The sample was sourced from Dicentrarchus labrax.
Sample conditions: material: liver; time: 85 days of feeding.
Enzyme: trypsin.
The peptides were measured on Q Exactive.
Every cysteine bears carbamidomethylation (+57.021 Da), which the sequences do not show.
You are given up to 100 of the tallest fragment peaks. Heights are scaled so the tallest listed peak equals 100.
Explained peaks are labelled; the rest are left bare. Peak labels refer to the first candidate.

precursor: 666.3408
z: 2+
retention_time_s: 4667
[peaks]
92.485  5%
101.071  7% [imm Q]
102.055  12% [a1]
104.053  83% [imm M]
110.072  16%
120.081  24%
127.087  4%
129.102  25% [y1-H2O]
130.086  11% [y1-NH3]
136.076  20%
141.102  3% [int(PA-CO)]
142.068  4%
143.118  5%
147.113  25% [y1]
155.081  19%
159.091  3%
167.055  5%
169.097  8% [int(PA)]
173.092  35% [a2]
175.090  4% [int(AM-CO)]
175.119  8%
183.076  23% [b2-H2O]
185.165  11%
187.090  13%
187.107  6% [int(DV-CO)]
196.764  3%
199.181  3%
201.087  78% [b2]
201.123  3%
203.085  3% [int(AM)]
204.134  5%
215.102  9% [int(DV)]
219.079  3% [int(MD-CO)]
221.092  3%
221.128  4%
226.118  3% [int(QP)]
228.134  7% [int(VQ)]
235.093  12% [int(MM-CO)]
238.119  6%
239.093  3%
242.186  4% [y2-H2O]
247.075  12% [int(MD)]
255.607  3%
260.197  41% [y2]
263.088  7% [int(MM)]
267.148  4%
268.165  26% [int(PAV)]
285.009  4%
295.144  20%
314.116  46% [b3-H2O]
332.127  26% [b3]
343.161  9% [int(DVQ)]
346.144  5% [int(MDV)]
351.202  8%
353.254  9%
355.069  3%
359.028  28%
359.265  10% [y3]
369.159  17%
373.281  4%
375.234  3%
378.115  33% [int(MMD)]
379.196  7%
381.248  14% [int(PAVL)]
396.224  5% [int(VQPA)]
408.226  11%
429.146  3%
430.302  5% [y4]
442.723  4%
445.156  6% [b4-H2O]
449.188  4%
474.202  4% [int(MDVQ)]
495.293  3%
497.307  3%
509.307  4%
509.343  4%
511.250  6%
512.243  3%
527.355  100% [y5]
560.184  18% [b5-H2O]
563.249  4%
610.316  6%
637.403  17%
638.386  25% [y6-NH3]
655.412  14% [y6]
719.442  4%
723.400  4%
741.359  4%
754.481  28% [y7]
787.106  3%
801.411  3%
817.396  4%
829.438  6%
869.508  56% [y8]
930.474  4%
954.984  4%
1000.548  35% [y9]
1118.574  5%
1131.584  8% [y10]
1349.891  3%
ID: EAMMDVQPAVLK (very high)
Mods: none
Theoretical neutral mass: 1330.6625 Da
Explained intensity: 69%
Cleavages seen: 10 of 11
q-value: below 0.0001
Organism: Dicentrarchus labrax